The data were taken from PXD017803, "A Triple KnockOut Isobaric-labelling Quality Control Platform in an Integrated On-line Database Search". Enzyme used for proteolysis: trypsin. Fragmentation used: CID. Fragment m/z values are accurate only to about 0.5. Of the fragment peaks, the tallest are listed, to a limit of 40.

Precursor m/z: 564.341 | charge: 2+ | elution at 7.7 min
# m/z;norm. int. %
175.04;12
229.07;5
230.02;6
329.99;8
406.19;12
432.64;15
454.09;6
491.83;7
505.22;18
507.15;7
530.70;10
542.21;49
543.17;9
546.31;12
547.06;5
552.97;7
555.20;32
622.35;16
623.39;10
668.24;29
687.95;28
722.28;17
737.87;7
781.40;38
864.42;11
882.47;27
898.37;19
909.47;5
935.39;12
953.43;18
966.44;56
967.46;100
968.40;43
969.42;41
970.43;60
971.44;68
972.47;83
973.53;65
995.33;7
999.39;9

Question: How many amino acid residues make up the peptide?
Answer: Peptide length = 7 residues.

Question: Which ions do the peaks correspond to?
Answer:
175.04  y1
229.07  y2-NH3
406.19  b1
505.22  b2
555.20  parent-H2O²⁺
668.24  b3
722.28  y6
781.40  b4
864.42  b5-H2O
882.47  b5
935.39  b6-H2O
953.43  b6

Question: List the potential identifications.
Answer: {"(itraq8)-TVYLTAR": 0.99}